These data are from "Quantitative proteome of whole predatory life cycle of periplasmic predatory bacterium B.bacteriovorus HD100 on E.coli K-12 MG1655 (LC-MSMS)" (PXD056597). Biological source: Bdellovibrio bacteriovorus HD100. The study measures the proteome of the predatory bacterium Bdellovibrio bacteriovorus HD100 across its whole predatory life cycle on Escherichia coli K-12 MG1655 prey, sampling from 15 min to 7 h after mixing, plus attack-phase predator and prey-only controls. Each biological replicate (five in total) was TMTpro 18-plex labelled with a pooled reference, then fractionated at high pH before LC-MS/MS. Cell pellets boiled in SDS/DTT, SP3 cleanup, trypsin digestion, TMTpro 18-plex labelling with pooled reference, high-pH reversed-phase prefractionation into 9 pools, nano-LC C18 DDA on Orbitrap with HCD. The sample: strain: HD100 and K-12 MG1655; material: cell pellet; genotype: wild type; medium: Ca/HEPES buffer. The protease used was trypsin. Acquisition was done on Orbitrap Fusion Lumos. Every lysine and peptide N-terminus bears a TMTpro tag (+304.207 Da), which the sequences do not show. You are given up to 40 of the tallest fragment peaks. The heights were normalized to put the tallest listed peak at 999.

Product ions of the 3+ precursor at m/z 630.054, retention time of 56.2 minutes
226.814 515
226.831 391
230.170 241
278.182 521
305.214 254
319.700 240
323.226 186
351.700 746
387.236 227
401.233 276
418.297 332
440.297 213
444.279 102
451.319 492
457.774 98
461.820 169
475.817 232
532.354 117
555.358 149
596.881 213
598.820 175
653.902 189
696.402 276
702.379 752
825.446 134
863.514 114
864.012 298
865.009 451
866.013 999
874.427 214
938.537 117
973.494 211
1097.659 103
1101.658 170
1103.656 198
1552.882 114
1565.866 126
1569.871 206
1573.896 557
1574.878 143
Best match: KAAALENMK 99%
Formula: C65[13C]21H149N15[15N]6O22S | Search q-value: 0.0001 | Source protein: SMC-Scp complex subunit ScpB (Bd1977, Q6MLN0) | Location: 384-392 | Order taken from the database: K1-A3
Matched peaks: intact tag (305.214); b3^2+ (440.297); y1 (451.319); b4^2+ (475.817); b5^2+ (532.354); b6^2+ (596.881); b7^2+ (653.902); y3 (696.402); y4 (825.446); y5 (938.537)